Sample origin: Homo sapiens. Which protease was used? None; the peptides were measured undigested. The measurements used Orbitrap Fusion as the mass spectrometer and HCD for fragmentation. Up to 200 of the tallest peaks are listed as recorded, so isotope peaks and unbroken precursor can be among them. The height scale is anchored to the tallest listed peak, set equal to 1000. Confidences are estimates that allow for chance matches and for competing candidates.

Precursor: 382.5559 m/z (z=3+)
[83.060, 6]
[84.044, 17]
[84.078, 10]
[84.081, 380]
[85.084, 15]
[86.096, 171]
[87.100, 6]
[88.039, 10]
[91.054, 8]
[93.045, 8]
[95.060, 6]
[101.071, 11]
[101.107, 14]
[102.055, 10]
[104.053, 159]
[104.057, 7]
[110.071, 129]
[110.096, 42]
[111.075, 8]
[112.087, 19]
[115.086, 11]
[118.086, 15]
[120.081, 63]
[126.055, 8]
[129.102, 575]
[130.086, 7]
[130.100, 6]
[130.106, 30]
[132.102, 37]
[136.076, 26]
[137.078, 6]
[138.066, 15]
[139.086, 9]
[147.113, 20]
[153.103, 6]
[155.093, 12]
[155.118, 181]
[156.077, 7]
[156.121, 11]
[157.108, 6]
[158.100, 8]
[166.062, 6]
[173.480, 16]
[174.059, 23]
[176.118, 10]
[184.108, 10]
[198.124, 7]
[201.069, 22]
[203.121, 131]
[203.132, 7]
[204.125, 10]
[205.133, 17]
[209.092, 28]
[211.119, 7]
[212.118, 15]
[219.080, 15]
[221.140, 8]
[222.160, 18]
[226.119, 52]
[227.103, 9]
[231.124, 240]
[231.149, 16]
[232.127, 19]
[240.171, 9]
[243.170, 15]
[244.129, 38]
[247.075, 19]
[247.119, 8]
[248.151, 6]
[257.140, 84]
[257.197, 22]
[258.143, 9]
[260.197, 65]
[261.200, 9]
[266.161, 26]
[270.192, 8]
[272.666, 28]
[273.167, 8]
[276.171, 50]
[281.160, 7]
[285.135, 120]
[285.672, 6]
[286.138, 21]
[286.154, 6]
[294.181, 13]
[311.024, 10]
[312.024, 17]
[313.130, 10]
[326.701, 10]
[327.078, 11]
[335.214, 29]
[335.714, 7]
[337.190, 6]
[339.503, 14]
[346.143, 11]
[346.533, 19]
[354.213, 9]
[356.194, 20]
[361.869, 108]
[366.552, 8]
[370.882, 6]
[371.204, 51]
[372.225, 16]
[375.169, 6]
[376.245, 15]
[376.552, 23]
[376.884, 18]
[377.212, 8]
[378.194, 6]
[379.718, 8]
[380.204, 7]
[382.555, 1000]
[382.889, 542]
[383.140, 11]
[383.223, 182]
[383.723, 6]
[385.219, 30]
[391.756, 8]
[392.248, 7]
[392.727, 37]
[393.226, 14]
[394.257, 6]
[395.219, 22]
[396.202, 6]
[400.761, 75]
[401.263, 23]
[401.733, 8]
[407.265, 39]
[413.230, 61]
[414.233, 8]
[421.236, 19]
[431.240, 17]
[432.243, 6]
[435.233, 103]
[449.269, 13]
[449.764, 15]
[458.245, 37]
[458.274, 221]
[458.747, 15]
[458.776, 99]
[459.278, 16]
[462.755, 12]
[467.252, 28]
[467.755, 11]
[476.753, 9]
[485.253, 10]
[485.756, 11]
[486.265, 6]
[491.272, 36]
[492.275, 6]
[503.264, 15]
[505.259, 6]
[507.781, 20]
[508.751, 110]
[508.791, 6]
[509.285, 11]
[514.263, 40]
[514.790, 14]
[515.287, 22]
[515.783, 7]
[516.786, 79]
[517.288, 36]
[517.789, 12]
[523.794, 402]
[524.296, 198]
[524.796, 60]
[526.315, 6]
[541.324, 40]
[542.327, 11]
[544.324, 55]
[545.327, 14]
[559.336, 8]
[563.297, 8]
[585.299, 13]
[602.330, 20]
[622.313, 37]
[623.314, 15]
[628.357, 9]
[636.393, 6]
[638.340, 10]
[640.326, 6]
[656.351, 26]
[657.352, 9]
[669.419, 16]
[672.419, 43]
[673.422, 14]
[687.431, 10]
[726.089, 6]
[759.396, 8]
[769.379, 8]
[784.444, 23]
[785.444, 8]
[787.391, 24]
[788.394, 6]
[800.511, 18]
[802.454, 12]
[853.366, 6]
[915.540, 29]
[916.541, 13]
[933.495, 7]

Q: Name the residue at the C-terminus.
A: The residue is leucine or isoleucine (L/I).

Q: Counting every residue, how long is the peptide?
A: Length: 9 residues.

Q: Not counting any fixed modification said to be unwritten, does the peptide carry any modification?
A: Modifications to report: none.

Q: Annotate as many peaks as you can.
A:
| m/z | ion |
|---|---|
| 132.102 | y1+ |
| 260.197 | y2+ |
| 407.265 | y3+ |
| 544.324 | y4+ |
| 272.666 | y4++ |
| 672.419 | y5+ |
| 800.511 | y6+ |
| 400.761 | y6++ |
| 915.540 | y7+ |
| 458.274 | y7++ |
| 523.794 | y8++ |
| 346.143 | b3+ |
| 602.330 | b5+ |
| 507.781 | b8++ |
| 243.170 | y2-NH3+ |
| 526.315 | y4-H2O+ |
| 392.248 | y6-NH3++ |
| 449.269 | y7-H2O++ |
| 449.764 | y7-NH3++ |
| 514.790 | y8-H2O++ |
| 203.121 | a2+ |
| 376.552 | parent-H2O+++ |
| 382.555 | parent+++ |
| 372.225 | internal-DKK |
| 375.169 | internal-MDK |
| 394.257 | internal-KKH |
| 413.230 | internal-KHF |
| 503.264 | internal-MDKK |
| 509.285 | internal-DKKH |
| 541.324 | internal-KKHF |
| 84.081 | immonium K-NH3 |
| 86.096 | immonium L/I |
| 88.039 | immonium D |
| 101.107 | immonium K |
| 104.053 | immonium M |
| 110.071 | immonium H |
| 120.081 | immonium F |
| 85.084 | immonium K-NH3 13C |
| 87.100 | immonium L/I 13C |
| 111.075 | immonium H 13C |
| 204.125 | a2+ 13C |
| 261.200 | y2+ 13C |
| 273.167 | y4++ 13C |
| 376.884 | parent-H2O+++ 13C |
| 382.889 | parent+++ 13C |
| 383.223 | parent+++ 13C2 |
| 401.263 | y6++ 13C |
| 414.233 | internal-KHF 13C |
| 458.776 | y7++ 13C |
| 459.278 | y7++ 13C2 |
| 524.296 | y8++ 13C |
| 524.796 | y8++ 13C2 |
| 542.327 | internal-KKHF 13C |
| 545.327 | y4+ 13C |
| 673.422 | y5+ 13C |
| 916.541 | y7+ 13C |

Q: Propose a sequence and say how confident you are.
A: VMDKKHFKL
Match confidence: very high, 99%
Likely interfering peptide: RLDEARQM(ox)L (3+), giving b2+ 270.192, b3+ 385.219, b4+ 514.263, y4+ 563.297, b5+ 585.299